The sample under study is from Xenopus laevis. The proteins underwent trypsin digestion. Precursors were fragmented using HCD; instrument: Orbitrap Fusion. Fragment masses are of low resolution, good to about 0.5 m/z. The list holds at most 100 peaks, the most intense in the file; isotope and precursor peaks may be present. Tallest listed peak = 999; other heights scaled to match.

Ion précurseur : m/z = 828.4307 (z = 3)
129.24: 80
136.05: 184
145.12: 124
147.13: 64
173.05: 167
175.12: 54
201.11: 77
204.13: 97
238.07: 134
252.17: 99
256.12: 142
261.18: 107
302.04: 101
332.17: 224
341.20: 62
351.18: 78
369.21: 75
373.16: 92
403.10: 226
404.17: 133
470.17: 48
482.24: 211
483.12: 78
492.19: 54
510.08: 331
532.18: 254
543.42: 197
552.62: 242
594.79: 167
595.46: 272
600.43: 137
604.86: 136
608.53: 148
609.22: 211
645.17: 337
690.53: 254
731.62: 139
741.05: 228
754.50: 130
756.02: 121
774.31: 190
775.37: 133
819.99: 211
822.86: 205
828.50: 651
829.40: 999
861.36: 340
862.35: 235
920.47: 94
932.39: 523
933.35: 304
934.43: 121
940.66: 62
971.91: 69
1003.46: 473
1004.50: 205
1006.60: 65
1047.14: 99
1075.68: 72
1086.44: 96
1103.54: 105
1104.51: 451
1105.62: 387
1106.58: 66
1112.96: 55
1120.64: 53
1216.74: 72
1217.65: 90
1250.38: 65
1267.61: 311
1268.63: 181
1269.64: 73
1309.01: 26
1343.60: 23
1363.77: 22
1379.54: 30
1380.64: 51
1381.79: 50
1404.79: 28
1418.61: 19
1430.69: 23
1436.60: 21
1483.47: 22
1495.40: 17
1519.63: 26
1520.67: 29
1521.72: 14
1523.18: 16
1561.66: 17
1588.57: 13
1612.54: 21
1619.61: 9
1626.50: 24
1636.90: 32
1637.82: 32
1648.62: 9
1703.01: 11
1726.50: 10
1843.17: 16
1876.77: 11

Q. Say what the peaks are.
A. 147.13 (y1), 204.13 (y2), 261.18 (y3), 332.17 (y4), 403.10 (y5), 532.18 (y6), 645.17 (y7), 774.31 (y8), 861.36 (y9), 932.39 (y10), 1003.46 (y11), 1104.51 (y12), 552.62 (y12^2+), 1267.61 (y13), 1380.64 (y14), 173.05 (b2), 302.04 (b3), 373.16 (b4), 510.08 (b5), 1103.54 (b11), 1216.74 (b12), 609.22 (b12^2+), 1379.54 (b13), 690.53 (b13^2+), 741.05 (b14^2+), 920.47 (b18^2+), 1520.67 (y16-H2O), 1047.14 (y21-H2O^2+), 492.19 (b5-H2O), 145.12 (a2), 1086.44 (y12-H2O or b11-NH3), 136.05 (imm Y), 862.35 (y9 isotope), 933.35 (y10 isotope), 1004.50 (y11 isotope), 1105.62 (y12 isotope), 1268.63 (y13 isotope), 1381.79 (y14 isotope), 1521.72 (y16-H2O isotope)

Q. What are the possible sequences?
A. TAEAHPKLPGTIYTAASEIEAAGGK (99%)

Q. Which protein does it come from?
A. Hydroxysteroid dehydrogenase-like protein 2 (hsdl2, Q6PAY8), residues 43 to 67.

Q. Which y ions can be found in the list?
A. y1, y2, y3, y4, y5, y6, y7, y8, y9, y10, y11, y12, y13 and y14.

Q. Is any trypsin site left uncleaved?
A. Yes, 1; the enzyme did not cut after K7.